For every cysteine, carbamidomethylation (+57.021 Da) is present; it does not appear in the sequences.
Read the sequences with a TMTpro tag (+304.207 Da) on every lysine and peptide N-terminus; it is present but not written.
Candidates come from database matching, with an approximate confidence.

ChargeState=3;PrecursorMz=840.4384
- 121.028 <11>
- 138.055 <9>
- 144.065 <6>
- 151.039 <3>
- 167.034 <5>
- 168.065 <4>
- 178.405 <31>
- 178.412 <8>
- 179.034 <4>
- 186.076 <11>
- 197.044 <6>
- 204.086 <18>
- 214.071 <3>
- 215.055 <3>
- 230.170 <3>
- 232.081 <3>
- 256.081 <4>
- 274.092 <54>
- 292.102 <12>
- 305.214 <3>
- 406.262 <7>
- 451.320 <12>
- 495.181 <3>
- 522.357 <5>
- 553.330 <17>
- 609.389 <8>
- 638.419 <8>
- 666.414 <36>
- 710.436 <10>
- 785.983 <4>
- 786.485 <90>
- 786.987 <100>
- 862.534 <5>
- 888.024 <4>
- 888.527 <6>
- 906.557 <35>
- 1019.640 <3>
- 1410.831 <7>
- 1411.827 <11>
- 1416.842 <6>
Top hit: TFIPVTSAK with O-linked sugar of composition HexNAc1Hex1NeuAc2 (+947.323 Da) (unlocalised) (probable, 90%)
Precursor neutral mass: 2518.293 Da
Fragment annotation:
- oxonium HexNAc fragment, 138.055
- oxonium HexNAc fragment, 144.065
- oxonium HexNAc-2H2O, 168.065
- oxonium HexNAc-H2O, 186.076
- oxonium HexNAc, 204.086
- oxonium NeuAc-H2O, 274.092
- oxonium NeuAc, 292.102
- cleaved tag, 305.214
- b_1, 406.262
- y_1, 451.320
- y_2, 522.357
- b_2, 553.330
- y_3, 609.389
- a_3, 638.419
- b_3, 666.414
- y_4, 710.436
- Y0++, 786.485
- Y0++ isotope, 786.987
- b_5, 862.534
- Y1++, 888.024
- Y1++ isotope, 888.527
- y_6, 906.557
- y_7, 1019.640

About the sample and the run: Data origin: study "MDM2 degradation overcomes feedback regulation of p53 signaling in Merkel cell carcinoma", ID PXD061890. Taxonomy: Homo sapiens. Enzyme: trypsin. MS2 spectra: HCD, acquired on Orbitrap Fusion Lumos.